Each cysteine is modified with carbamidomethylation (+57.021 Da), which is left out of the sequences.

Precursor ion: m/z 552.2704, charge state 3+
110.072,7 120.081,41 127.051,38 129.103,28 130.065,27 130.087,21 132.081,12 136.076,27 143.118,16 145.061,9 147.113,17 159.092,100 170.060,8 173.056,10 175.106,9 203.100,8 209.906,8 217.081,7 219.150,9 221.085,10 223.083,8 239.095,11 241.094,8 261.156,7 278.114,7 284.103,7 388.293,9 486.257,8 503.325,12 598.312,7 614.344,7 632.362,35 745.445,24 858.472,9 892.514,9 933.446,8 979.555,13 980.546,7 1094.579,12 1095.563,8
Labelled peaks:
- 147.11: y1 +K
- 388.29: y3 +KI
- 503.33: y4 +D
- 632.36: y5 +E
- 745.45: y6 +I
- 892.51: y7 +F
- 979.56: y8 +S
- 1094.58: y9 +D
- 598.31: y10(2+) +T
- 173.06: b2 +GD
- 129.10: y1-H2O
- 130.09: y1-NH3
- 145.06: a2
- 217.08: internal TD
- 486.26: internal IEDK
- 120.08: imm F
- 159.09: imm W
Candidate: GDWTTDSFIEDKIK
Match confidence: 99%
Modified residues: none; Formula: C74H111N17O26; Theoretical neutral mass: 1653.7886 Da; Precursor mass error: +0.5 ppm; Intensity explained: 58%; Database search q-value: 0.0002; Protein: GMP synthase [glutamine-hydrolyzing] (guaA, Q18CT8); Protein's organism: Clostridioides difficile; Measured neutral mass: 1653.789 Da

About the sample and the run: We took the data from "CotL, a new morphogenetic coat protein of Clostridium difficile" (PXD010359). The sample was prepared from Clostridioides difficile 630. The sample: strain: 630; material: spores; extract: total spore proteins, urea 8 M. The proteins had been digested by trypsin. Instrument: Q Exactive HF (fragmentation by HCD).